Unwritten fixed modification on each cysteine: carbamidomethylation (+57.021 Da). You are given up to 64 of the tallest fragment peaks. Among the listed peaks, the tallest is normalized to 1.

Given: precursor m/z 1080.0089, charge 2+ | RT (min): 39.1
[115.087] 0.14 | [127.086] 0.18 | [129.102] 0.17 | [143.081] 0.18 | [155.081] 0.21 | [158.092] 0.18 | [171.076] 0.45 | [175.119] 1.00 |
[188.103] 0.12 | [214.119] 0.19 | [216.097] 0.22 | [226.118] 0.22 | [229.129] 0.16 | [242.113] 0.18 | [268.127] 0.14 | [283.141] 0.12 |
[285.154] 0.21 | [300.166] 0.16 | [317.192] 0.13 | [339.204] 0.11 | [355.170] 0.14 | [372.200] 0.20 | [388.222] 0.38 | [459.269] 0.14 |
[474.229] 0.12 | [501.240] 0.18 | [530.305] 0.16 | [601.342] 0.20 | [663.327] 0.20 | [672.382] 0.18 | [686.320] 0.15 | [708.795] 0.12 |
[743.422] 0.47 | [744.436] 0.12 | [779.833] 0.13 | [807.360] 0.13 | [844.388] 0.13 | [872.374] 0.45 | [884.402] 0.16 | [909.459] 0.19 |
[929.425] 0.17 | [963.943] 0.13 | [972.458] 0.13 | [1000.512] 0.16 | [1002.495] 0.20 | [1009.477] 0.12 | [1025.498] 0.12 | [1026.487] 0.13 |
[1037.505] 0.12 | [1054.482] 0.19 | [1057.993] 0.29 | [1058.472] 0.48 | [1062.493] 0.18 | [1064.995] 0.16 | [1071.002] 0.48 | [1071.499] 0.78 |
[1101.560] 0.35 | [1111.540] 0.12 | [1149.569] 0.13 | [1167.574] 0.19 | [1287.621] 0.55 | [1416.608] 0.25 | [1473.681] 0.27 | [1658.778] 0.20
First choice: SQREGQGEGETQEAAAAAAAAR
How sure: 99%
Competing matches: nothing close
PTMs: none; Monoisotopic mass: 2157.9999 Da; Precursor error: +1.5 ppm; Bonds covered: 15 of 21
Annotation: {"int AA-CO": 115.087, "int AA": 143.081, "y1-NH3": 158.092, "y1": 175.119, "a2": 188.103, "int AAA": 214.119, "b2": 216.097, "y2-NH3": 229.129, "int AAAA": 285.154, "y3-NH3": 300.166, "y3": 317.192, "b3-NH3": 355.170, "b3": 372.200, "y5": 459.269, "b4": 501.240, "y6": 530.305, "y7": 601.342, "y8": 672.382, "b6": 686.320, "b13^2": 708.795, "y9": 743.422, "b15^2": 779.833, "a8": 844.388, "b8": 872.374, "b9": 929.425, "y20-NH3^2": 963.943, "y20^2": 972.458, "y11": 1000.512, "p-H2O^2": 1071.002, "p-NH3^2": 1071.499, "y12": 1101.560, "y14": 1287.621, "b13": 1416.608, "y16": 1473.681, "y18": 1658.778}

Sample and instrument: Biological source: Homo sapiens. Conditions of this sample: material: breast tumour tissue (FFPE) spiked with super-SILAC mix. The method of fragmentation was HCD.